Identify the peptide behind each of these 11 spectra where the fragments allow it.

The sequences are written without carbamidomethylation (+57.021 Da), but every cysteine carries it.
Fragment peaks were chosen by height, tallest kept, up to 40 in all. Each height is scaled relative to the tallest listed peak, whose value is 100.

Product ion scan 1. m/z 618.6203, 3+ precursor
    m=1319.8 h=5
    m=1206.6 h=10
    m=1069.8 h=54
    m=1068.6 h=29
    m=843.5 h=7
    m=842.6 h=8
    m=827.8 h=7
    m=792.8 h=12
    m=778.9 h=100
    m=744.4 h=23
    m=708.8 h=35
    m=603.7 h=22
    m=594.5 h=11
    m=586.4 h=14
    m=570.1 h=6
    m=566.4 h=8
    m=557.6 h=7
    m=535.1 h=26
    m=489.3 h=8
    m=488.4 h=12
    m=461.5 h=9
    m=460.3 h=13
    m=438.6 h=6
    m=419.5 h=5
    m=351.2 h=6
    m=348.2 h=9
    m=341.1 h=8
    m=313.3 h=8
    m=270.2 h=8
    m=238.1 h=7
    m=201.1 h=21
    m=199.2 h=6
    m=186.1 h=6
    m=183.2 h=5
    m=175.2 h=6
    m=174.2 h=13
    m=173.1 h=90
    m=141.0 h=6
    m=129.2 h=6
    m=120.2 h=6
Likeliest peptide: SLS[Phospho]APLHPEFEEVYR (very likely, 95%)
Calculated monoisotopic mass: 1852.8397 Da | Protein match: Coiled-coil domain-containing protein 92 (CCDC92, Q53HC0)
Labelled peaks: 566.4 = y4; 348.2 = y5^2; 842.6 = y6; 1068.6 = y8; 535.1 = y8^2; 603.7 = y9^2; 708.8 = y11^2; 827.8 = y13^2; 201.1 = b2; 594.5 = y9-H2O^2; 778.9 = y13-H3PO4^2; 183.2 = b2-H2O; 270.2 = b3-H3PO4; 341.1 = b4-H3PO4; 1319.8 = b12-H3PO4; 173.1 = a2; 586.4 = parent-H3PO4^3; 120.2 = immonium F

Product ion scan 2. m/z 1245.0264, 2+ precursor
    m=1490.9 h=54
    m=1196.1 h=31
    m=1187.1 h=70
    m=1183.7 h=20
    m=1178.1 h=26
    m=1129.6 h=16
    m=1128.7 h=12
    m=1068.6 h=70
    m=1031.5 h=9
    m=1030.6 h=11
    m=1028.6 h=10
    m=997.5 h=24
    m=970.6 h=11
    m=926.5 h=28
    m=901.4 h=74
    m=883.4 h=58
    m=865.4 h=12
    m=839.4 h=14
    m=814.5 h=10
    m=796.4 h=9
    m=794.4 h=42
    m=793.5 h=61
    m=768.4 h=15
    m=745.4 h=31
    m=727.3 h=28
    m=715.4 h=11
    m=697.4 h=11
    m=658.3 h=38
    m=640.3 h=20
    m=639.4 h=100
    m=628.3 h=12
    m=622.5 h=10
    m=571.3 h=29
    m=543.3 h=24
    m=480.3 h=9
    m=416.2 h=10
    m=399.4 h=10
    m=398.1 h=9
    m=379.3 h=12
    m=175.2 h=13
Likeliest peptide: TATCHSSS[Phospho]SPPIDAASAEPYGFR (toss-up, 50%); TATCHSSSS[Phospho]PPIDAASAEPYGFR (long shot, 25%); TATCHSS[Phospho]SSPPIDAASAEPYGFR (long shot, 20%)
Localization is not certain.
Protein match: Microtubule-associated protein 1B (MAP1B, P46821)
Labelled peaks under the best match: 175.2 = y1; 379.3 = y3; 639.4 = y5; 768.4 = y6; 839.4 = y7; 926.5 = y8; 997.5 = y9; 1068.6 = y10; 1183.7 = y11; 697.4 = y13^2; 1490.9 = y14; 1028.6 = y19^2; 571.3 = b5; 658.3 = b6; 745.4 = b7; 622.5 = y5-NH3; 416.2 = b4-H2O; 727.3 = b7-H2O; 814.5 = b8-H3PO4; 901.4 = b9-H3PO4; 543.3 = a5; 1196.1 = parent-H3PO4^2

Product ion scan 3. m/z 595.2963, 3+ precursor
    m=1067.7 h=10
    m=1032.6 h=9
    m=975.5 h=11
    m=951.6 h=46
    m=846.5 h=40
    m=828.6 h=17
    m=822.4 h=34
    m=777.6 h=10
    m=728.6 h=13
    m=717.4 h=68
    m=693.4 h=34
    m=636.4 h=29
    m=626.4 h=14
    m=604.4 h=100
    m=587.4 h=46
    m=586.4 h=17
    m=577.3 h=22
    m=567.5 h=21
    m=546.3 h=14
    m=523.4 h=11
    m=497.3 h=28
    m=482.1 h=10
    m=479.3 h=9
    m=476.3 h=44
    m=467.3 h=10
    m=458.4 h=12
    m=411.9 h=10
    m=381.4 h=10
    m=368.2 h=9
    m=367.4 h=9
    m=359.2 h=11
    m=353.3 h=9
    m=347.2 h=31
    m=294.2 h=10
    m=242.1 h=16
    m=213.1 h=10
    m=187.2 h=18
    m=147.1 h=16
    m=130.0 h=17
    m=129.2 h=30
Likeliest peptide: ETLKS[Phospho]LGEEIQESLK (likely, 75%); ET[Phospho]LKSLGEEIQESLK (long shot, 25%)
Localization is not certain.
Protein match: Nestin (NES, P48681)
Labelled peaks under the best match: 147.1 = y1; 347.2 = y3; 476.3 = y4; 604.4 = y5; 717.4 = y6; 359.2 = y6^2; 846.5 = y7; 975.5 = y8; 1032.6 = y9; 777.6 = y13^2; 129.2 = y1-H2O; 458.4 = y4-H2O; 586.4 = y5-H2O; 479.3 = y8-H2O^2; 728.6 = y13-H3PO4^2; 213.1 = b2-H2O

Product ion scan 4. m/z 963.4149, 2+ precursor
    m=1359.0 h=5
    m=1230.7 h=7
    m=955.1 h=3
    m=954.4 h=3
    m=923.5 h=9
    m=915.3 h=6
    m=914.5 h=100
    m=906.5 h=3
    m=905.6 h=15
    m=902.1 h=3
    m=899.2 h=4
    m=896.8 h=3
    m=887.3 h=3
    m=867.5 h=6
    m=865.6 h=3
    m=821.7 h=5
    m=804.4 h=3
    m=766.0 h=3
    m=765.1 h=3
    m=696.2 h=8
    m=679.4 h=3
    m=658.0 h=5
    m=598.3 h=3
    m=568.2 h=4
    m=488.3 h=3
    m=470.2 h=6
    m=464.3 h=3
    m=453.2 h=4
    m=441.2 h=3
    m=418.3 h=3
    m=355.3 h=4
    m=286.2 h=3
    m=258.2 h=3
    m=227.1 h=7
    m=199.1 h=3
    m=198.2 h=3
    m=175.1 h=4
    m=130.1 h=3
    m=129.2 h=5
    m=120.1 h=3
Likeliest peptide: unassigned

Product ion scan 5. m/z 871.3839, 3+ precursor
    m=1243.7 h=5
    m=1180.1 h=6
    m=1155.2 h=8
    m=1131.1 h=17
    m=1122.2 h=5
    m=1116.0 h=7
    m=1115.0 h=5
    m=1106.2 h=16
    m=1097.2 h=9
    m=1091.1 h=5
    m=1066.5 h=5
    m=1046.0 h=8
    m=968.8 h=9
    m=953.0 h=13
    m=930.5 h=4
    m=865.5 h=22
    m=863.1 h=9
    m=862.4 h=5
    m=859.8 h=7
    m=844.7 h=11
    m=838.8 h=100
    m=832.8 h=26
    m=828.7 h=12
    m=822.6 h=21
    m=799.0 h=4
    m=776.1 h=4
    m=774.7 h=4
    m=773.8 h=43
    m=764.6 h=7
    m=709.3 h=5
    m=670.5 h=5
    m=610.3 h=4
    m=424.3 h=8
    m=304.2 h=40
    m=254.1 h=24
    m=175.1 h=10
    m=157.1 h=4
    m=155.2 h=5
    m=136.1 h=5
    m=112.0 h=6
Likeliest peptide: none found

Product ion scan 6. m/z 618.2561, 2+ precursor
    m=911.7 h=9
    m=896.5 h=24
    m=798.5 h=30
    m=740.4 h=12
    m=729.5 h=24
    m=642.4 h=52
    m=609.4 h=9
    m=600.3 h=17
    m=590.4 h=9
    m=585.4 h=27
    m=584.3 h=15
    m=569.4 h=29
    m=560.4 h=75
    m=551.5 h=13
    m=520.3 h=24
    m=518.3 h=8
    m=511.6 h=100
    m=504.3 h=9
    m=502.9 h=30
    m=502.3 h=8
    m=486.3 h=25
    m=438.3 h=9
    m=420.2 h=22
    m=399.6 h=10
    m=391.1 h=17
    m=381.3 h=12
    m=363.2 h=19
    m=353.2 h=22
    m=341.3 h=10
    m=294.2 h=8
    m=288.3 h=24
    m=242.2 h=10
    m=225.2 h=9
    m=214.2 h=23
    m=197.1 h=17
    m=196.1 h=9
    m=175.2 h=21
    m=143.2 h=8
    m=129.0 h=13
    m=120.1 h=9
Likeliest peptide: QLS[Phospho]SGVS[Phospho]EIR (very likely, 90%); QLSS[Phospho]GVS[Phospho]EIR (long shot, 5%)
Localization is not certain.
Calculated monoisotopic mass: 1234.4996 Da | Protein match: Heat shock protein beta-1 (HSPB1, P04792)
Labelled peaks under the best match: 175.2 = y1; 288.3 = y2; 584.3 = y4; 740.4 = y6; 242.2 = b2; 486.3 = y4-H3PO4; 585.4 = y5-H3PO4; 642.4 = y6-H3PO4; 729.5 = y7-H3PO4; 896.5 = y8-H3PO4; 225.2 = b2-NH3; 391.1 = b3-H2O; 214.2 = a2; 381.3 = a3; 569.4 = parent-H3PO4^2; 609.4 = parent-H2O^2

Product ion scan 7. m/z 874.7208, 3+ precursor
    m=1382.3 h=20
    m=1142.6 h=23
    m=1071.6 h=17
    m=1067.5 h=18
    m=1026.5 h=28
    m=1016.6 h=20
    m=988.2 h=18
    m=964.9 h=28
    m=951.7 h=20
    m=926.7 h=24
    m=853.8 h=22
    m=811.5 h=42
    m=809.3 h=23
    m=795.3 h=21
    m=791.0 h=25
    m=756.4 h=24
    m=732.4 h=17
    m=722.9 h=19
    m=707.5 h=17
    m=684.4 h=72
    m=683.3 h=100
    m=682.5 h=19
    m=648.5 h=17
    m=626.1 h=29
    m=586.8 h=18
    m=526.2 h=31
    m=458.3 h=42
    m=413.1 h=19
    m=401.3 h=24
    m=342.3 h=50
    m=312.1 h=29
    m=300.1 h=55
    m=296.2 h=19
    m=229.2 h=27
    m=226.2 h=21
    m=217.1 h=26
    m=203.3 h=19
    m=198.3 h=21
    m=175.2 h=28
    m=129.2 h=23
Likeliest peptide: VEAIVIS[Phospho]DEETDVSDEQPQGPER (likely, 80%); VEAIVISDEET[Phospho]DVSDEQPQGPER (long shot, 10%); VEAIVISDEETDVS[Phospho]DEQPQGPER (long shot, 5%)
Localization is not certain.
Protein match: Zinc finger and BTB domain-containing protein 3 (ZBTB3, Q9H5J0)
Labelled peaks under the best match: 175.2 = y1; 401.3 = y3; 458.3 = y4; 683.3 = y6; 342.3 = y6^2; 811.5 = y7; 1142.6 = y10; 229.2 = b2; 300.1 = b3; 1067.5 = b10-H3PO4; 682.5 = b12-H2O^2

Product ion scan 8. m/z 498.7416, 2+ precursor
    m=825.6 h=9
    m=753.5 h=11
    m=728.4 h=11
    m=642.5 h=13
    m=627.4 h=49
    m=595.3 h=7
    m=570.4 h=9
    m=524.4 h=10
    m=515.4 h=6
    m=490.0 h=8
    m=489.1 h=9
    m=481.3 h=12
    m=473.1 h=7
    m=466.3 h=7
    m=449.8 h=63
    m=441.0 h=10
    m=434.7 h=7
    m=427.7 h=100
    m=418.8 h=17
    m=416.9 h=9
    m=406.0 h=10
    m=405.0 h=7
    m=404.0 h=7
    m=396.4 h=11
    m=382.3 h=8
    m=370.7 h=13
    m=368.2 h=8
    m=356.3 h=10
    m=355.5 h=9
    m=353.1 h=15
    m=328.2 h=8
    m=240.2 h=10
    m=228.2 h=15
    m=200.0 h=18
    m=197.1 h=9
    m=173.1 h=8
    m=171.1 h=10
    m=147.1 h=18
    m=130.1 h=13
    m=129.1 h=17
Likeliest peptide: TS[Phospho]TGAPAAIK (toss-up, 50%); T[Phospho]STGAPAAIK (toss-up, 45%)
Localization is not certain.
Protein match: Macrophage-capping protein (CAPG, P40121)
Labelled peaks under the best match: 147.1 = y1; 570.4 = y6; 627.4 = y7; 728.4 = y8; 595.3 = b6; 129.1 = y1-H2O; 171.1 = b2-H3PO4; 449.8 = parent-H3PO4^2

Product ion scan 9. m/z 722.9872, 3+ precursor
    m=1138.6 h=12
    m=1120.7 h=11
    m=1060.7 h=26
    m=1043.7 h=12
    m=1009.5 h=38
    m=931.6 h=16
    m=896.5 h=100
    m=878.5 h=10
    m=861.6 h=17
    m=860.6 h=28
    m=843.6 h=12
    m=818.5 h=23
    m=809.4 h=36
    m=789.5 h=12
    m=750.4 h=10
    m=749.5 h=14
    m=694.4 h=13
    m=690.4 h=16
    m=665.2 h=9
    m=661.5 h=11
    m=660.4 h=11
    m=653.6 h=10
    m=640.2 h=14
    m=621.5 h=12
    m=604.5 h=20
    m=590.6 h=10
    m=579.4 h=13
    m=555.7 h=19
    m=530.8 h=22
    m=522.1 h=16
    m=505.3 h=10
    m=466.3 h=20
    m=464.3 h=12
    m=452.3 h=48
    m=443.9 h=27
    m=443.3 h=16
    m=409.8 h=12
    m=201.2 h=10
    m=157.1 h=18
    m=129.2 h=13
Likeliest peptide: QLHLEGAS[Phospho]LELSDDDTESK (near certain, 99%)
Calculated monoisotopic mass: 2165.9366 Da | Protein match: Myosin-10 (MYH10, P35580)
Labelled peaks: 464.3 = y4; 579.4 = y5; 694.4 = y6; 809.4 = y7; 896.5 = y8; 1009.5 = y9; 505.3 = y9^2; 1138.6 = y10; 621.5 = b5; 749.5 = b7; 129.2 = y1-H2O; 878.5 = y8-H2O; 789.5 = y15-H3PO4^2; 604.5 = b5-NH3; 660.4 = b6-H2O; 661.5 = b6-NH3; 818.5 = b8-H3PO4; 409.8 = b8-H3PO4^2; 931.6 = b9-H3PO4; 466.3 = b9-H3PO4^2; 1060.7 = b10-H3PO4; 530.8 = b10-H3PO4^2; 843.6 = b15-H2O^2; 690.4 = parent-H3PO4^3

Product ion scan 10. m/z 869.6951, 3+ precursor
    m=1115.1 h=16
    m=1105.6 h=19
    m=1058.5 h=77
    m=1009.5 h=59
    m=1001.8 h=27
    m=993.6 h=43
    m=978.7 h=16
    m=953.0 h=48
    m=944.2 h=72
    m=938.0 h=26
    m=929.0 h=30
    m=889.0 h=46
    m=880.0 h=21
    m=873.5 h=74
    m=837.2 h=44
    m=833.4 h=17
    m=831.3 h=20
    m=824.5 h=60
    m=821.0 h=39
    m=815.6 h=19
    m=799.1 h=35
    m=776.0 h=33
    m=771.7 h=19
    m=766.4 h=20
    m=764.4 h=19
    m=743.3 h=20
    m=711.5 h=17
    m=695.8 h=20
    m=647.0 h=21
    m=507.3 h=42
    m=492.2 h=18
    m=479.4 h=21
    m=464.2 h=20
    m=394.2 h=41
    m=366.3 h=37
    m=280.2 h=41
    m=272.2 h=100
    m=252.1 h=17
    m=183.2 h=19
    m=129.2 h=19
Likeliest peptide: no peptide assigned

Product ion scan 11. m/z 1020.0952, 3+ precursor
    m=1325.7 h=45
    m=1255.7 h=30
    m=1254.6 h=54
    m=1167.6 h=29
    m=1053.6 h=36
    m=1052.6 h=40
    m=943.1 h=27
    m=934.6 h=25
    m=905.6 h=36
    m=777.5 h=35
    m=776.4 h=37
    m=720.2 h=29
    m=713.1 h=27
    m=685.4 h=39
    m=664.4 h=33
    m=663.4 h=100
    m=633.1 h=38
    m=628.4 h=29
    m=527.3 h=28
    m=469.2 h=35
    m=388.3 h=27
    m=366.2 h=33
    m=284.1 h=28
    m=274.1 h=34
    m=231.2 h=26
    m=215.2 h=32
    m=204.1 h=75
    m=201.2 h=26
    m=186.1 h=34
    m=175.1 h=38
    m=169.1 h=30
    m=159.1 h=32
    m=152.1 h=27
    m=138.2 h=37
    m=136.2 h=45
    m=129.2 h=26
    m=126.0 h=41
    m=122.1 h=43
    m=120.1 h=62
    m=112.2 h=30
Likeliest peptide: unidentified

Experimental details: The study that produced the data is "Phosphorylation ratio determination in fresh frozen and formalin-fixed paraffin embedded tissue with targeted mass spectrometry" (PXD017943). The sample material stems from Homo sapiens. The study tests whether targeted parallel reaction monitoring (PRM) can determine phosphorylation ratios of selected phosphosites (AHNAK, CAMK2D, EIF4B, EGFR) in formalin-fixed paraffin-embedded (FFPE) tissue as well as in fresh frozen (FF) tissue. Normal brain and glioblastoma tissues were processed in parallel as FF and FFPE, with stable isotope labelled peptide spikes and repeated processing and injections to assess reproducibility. Mass spectrometer: Orbitrap Fusion Lumos. Low-resolution MS/MS; allow 0.5 m/z on fragment masses.